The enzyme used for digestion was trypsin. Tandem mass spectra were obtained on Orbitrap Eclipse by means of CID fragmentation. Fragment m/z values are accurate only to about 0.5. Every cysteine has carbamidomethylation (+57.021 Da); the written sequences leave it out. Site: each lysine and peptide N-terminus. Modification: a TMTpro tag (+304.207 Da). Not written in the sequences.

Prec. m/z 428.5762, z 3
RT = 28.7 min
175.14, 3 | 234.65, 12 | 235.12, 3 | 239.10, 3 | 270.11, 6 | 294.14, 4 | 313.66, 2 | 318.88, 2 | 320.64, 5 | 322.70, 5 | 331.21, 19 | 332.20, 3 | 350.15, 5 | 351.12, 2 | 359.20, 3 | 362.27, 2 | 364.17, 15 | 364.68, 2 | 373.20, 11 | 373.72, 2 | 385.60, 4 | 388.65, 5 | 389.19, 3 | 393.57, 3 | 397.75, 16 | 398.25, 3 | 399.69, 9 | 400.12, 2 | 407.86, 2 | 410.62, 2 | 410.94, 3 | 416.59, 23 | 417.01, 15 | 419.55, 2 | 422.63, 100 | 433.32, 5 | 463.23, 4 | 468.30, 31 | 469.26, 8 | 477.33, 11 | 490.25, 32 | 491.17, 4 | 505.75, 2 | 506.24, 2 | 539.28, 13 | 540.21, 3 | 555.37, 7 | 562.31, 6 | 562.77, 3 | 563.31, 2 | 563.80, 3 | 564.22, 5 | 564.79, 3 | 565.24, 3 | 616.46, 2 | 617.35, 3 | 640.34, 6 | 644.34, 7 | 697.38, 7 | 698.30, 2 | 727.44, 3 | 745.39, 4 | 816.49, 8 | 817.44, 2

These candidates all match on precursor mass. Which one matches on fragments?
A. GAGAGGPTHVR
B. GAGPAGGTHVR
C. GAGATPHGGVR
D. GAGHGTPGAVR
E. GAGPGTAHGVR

Answer: E (GAGPGTAHGVR). b and y ions matched in the spectrum: 8 for A, 10 for B, 10 for C, 8 for D and 19 for E.

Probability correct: 99%
Assignments: 175.14 = y1, 234.65 = y4^2, 270.11 = y5^2, 320.64 = y6^2, 331.21 = y3, 362.27 = b1, 364.17 = b6-18^2, 373.20 = b6^2, 397.75 = y8^2, 399.69 = b7-18^2, 422.63 = parent-18^3, 433.32 = b2, 468.30 = y4, 469.26 = y4 isotope, 477.33 = b8^2, 490.25 = b3, 491.17 = b3 isotope, 505.75 = b9^2, 539.28 = y5, 540.21 = y5 isotope, 640.34 = y6, 644.34 = b5, 697.38 = y7, 698.30 = y7 isotope, 727.44 = b6-18, 745.39 = b6, 816.49 = b7, 817.44 = b7 isotope